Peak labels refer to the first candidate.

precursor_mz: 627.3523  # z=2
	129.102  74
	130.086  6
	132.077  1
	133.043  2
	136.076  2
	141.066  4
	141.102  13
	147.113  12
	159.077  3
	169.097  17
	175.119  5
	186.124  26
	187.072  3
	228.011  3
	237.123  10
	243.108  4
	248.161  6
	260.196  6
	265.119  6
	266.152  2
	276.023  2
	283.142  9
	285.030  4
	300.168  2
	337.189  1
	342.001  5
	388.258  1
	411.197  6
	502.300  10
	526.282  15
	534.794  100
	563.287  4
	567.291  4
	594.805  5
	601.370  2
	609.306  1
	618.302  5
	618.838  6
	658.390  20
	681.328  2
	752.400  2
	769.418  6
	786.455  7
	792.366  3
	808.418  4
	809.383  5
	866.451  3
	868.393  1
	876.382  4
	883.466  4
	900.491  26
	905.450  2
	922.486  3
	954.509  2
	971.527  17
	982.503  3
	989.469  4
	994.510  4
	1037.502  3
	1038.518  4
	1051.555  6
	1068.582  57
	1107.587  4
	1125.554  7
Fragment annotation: {"y1": 147.113, "y2": 260.196, "y3": 388.258, "y4": 502.300, "y5": 601.370, "y6": 658.390, "y7": 786.455, "y8": 900.491, "y9": 971.527, "y10": 1068.582, "y10 2+": 534.794, "b2": 186.124, "b8": 752.400, "b9": 866.451, "b10": 994.510, "b11": 1107.587, "y1-H2O": 129.102, "y1-NH3": 130.086, "y7-NH3": 769.418, "y8-NH3": 883.466, "y9-NH3": 954.509, "y10-NH3": 1051.555, "y10-NH3 2+": 526.282, "b2-NH3": 169.097, "b3-NH3": 266.152, "b4-NH3": 337.189, "prec-NH3 2+": 618.838, "internal-NQ": 243.108, "internal-PAN": 283.142, "internal-PANQ": 411.197, "internal-PANQGV": 567.291}
Shortlist:
  GKPANQGVNQLK [0.99]
Elemental formula: C53H92N18O17
Error: +1.0 ppm
Backbone bonds with an ion: 10 of 11
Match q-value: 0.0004
Protein's organism: Stylophora pistillata
Specificity: one end was not made by the enzyme

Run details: The enzyme used for digestion was trypsin. How were the ions fragmented? By HCD.